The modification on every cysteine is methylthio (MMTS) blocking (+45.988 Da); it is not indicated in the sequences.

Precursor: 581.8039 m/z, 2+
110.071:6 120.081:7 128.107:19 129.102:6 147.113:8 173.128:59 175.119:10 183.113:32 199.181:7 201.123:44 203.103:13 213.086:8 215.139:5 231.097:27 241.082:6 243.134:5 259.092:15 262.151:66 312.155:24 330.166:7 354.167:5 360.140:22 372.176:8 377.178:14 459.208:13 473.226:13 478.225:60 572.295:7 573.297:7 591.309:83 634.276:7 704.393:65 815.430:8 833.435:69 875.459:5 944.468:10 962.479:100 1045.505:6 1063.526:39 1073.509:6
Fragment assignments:
173.13 → a_2
175.12 → y_1
183.11 → b_2-H2O
201.12 → b_2
203.10 → int(TE-CO)
213.09 → int(TE-H2O)
215.14 → int(LT)
231.10 → int(TE)
241.08 → int(EE-H2O)
243.13 → int(EL)
259.09 → int(EE)
262.15 → y_2
312.16 → b_3-H2O
330.17 → b_3
354.17 → int(EEL-H2O)
360.14 → int(TEE)
372.18 → int(EEL)
377.18 → y_3
459.21 → b_4
473.23 → y_8-NH3++
478.23 → y_4
572.30 → b_5
591.31 → y_5
704.39 → y_6
815.43 → y_7-H2O
833.44 → y_7
944.47 → y_8-H2O
962.48 → y_8
1063.53 → y_9
Interpretation: VTEELLTDSR (high, 99%)
Chemical formula: C48H83N13O20
Precursor mass error: +4.7 ppm
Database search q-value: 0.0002
From protein: Signal recognition particle subunit SRP68 (Srp68, A0A8I6G2B2)
Position in protein: 180-189
Taxon: Rattus norvegicus
Neutral mass: 1161.593 Da
Order taken from the database: none

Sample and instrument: Origin (species): Rattus norvegicus. Experimental condition: strain: BXH6 recombinant inbred; material: liver; genotype: wild type. The enzyme used for digestion was trypsin. The instrument was Orbitrap Exploris 480, and the fragmentation method was HCD.